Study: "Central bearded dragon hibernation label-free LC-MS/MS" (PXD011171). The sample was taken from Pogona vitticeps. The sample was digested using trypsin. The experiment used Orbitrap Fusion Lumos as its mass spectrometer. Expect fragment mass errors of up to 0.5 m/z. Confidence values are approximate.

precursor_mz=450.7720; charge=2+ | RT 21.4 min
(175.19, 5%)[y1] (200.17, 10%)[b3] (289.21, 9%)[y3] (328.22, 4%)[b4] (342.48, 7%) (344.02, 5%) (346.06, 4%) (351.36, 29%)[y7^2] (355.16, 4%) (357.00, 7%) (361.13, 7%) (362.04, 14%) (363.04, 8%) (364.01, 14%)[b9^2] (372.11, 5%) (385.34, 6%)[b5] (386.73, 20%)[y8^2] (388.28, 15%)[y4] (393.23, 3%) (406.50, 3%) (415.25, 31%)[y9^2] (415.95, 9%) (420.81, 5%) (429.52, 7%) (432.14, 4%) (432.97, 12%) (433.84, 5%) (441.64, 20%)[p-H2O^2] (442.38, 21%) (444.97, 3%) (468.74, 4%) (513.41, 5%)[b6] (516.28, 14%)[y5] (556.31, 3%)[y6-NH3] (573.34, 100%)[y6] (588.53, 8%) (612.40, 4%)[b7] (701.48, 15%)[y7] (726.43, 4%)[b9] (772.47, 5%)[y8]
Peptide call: AGAKGKVGGR (0.99)
Modifications: none | Precursor mass error: -0.7 ppm | Intensity explained: 68% | Backbone bonds with an ion: 8 of 9 | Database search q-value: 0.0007 | Protein's organism: Pogona vitticeps | Order taken from the database: none